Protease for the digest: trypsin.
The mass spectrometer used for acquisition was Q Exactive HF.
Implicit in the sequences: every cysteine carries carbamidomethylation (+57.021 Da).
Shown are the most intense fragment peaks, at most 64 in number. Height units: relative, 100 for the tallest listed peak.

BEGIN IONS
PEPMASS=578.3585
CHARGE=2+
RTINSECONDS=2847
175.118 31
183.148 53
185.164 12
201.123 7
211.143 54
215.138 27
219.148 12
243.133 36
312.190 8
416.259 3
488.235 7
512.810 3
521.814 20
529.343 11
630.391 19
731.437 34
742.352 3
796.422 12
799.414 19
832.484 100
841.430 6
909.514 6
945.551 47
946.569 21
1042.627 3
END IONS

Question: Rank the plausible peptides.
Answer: LPITTTIAAVR
Certainty: confident
Competing matches: none close

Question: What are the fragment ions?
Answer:
- y_1, 175.118
- a_2, 183.148
- b_2, 211.143
- internal IT, 215.138
- internal PIT, 312.190
- y_4, 416.259
- y_10-H2O(2+), 512.810
- y_10(2+), 521.814
- y_5, 529.343
- y_6, 630.391
- y_7, 731.437
- y_8, 832.484
- y_10, 1042.627